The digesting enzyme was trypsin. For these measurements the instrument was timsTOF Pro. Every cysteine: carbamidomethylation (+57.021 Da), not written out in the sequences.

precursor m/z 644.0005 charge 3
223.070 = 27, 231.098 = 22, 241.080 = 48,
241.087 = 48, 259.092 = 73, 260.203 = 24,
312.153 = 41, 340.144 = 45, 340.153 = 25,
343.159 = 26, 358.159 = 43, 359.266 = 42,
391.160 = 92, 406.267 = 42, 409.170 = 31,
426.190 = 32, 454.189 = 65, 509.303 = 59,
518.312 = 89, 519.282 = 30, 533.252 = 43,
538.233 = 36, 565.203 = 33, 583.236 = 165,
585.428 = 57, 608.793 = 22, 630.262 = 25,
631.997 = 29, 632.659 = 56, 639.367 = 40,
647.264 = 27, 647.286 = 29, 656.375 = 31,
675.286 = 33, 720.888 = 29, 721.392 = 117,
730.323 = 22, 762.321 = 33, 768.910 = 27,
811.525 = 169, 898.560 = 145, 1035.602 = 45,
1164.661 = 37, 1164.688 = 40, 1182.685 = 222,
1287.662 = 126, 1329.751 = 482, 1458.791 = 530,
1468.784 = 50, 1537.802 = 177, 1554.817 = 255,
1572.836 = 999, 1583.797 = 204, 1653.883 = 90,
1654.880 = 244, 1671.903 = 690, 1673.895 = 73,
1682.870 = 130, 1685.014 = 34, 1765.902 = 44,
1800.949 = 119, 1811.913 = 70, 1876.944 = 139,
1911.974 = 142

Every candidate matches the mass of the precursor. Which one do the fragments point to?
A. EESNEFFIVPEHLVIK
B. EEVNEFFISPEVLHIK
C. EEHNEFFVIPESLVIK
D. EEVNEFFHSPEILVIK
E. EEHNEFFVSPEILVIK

D; EEVNEFFHSPEILVIK.

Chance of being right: 99%
Interpreted peaks: 359.27 y3 | 585.43 y5 | 811.53 y7 | 406.27 y7^2 | 898.56 y8 | 518.31 y9^2 | 1182.69 y10 | 1329.75 y11 | 1458.79 y12 | 1572.84 y13 | 1671.90 y14 | 1800.95 y15 | 259.09 b2 | 358.16 b3 | 509.30 y9-18^2 | 656.38 y11-18^2 | 720.89 y12-18^2 | 721.39 y12-17^2 | 1554.82 y13-18 | 1653.88 y14-18 | 1654.88 y14-17 | 241.08 b2-18 | 340.15 b3-18 | 454.19 b4-18 | 583.24 b5-18 | 231.10 a2 | 343.16 internal-EVN | 391.16 internal-NEF